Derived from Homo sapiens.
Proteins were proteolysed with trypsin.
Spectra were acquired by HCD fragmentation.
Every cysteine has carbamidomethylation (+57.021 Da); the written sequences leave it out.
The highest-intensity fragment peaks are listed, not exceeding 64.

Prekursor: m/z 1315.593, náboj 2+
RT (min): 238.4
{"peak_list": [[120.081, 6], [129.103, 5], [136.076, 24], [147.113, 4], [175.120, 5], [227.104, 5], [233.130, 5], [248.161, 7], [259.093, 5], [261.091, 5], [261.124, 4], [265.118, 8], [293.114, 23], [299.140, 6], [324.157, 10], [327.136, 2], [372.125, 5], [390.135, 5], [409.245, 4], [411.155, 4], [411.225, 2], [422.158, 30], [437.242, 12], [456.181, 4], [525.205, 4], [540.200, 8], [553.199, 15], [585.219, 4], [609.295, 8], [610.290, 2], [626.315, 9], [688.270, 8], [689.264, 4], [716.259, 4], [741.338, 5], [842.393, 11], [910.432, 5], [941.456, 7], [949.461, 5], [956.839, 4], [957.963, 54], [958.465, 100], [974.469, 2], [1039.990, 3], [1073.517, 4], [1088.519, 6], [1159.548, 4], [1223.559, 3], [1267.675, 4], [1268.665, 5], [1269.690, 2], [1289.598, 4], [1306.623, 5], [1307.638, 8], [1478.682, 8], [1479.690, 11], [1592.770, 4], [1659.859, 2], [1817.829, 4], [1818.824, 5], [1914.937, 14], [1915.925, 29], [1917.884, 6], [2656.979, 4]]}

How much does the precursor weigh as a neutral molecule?
It comes to 2629.171 Da, via (m/z − 1.00728) × 2.

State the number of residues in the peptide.
It contains 22 residues.

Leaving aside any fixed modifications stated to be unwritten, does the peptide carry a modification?
Nope.

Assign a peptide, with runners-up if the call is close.
YEEMYPPEIGDFAFVTDNTYTK
ID confidence: 99%

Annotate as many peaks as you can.
958.465 is y17^2+ isotope, 957.963 is y17^2+, 422.158 is b3, 1915.925 is y17 isotope, 136.076 is immonium Y, 293.114 is b2, 553.199 is b4, 1914.937 is y17, 437.242 is internal PPEI, 842.393 is y7, 1479.690 is y13 isotope, 324.157 is internal PPE, 626.315 is y5, 265.118 is a2, 609.295 is y5-17, 688.270 is a5, 1478.682 is y13, 248.161 is y2, 941.456 is y8, 1088.519 is y9, 120.081 is immonium F, 129.103 is y1-18, 227.104 is internal PE, 259.093 is internal EE, 1306.623 is y11, 390.135 is internal EEM, 741.338 is y6, 233.130 is internal YP-28, 949.461 is y17-17^2+, 372.125 is internal EEM-18, 261.091 is internal EM, 1159.548 is y10, 716.259 is b5, 525.205 is a4, 1289.598 is y11-17, 261.124 is internal YP, 147.113 is y1, 411.225 is y3

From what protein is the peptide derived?
G2/mitotic-specific cyclin-B1 (CCNB1, P14635), residues 258 to 279.

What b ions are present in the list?
b2, b3, b4 and b5.

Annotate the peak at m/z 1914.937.
m/z 1914.937: y17, the last 17 residues (PPEIGDFAFVTDNTYTK), charge 1+.